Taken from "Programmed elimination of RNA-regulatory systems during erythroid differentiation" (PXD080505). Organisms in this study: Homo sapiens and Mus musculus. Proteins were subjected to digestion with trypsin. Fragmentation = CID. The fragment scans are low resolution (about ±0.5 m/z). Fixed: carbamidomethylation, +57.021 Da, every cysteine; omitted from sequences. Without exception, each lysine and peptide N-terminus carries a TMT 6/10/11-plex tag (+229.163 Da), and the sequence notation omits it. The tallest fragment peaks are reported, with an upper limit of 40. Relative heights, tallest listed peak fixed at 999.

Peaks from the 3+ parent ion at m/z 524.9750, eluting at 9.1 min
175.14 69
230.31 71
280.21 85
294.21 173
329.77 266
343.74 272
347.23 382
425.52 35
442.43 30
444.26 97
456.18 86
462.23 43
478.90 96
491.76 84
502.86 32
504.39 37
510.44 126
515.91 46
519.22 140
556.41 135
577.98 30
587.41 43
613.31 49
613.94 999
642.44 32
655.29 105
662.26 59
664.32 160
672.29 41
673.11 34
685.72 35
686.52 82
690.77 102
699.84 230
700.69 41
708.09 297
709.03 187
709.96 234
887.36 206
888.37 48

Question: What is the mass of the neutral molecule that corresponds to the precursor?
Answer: Take the m/z, subtract 1.00728, multiply what remains by 3, and you get 1571.903 Da.

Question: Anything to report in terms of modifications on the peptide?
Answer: None to report.

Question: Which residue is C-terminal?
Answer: R, that is, arginine.

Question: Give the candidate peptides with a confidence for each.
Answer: {"KVPQAEDTAR": 0.99}

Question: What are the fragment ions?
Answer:
175.14: y1
294.21: b1^2
343.74: b2^2
347.23: y3
444.26: y8^2 or y4-H2O
456.18: b4^2
462.23: y4
491.76: b5^2
519.22: precursor-H2O^3
556.41: b6^2
587.41: b1
613.94: b7^2
662.26: y6
664.32: b8^2
686.52: b2
699.84: b9^2
887.36: y8
888.37: y8+i

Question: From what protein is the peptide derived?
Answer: MAD2L1-binding protein (Mad2l1bp, Q9DCX1, Mus musculus), residues 103 to 112.